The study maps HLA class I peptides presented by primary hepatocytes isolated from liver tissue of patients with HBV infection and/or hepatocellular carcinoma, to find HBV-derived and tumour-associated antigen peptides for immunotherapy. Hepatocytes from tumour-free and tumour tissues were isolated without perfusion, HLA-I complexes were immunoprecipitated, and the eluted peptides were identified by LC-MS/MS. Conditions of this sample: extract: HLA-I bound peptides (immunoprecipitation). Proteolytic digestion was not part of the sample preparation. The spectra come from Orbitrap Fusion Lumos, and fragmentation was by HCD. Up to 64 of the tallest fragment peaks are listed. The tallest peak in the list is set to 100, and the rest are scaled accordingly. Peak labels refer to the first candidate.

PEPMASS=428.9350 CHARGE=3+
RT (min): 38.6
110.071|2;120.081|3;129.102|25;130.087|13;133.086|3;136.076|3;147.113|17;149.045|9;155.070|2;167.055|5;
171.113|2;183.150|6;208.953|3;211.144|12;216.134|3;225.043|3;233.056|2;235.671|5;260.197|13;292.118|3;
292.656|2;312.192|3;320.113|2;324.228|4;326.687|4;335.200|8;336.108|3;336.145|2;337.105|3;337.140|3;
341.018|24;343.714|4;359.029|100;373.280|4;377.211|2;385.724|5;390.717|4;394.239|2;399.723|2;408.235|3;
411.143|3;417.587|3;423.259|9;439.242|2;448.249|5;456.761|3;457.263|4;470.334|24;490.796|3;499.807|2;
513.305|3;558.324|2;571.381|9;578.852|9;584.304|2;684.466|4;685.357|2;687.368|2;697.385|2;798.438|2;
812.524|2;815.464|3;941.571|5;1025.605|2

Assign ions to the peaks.
147.113 is y1 | 260.197 is y2 | 373.280 is y3 | 470.334 is y4 | 235.671 is y4++ | 571.381 is y5 | 684.466 is y6 | 812.524 is y7 | 941.571 is y8 | 578.852 is y10++ | 216.134 is b2 | 815.464 is b7 | 408.235 is b7++ | 456.761 is b8++ | 1025.605 is b9 | 513.305 is b9++ | 129.102 is y1-H2O | 130.087 is y1-NH3 | 584.304 is b5-NH3 | 292.656 is b5-NH3++ | 697.385 is b6-NH3 | 798.438 is b7-NH3 | 399.723 is b7-NH3++ | 448.249 is b8-NH3++ | 423.259 is prec-NH3+++ | 312.192 is int. LTP | 324.228 is int. PLI | 457.263 is b8++ M+1

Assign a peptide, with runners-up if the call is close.
- KSKEQLTPLIK: 99%

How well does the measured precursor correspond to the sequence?
Expected m/z 428.9344; deviation +1.5 ppm.

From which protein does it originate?
Apolipoprotein A-II (APOA2, P02652), residues 67 to 77.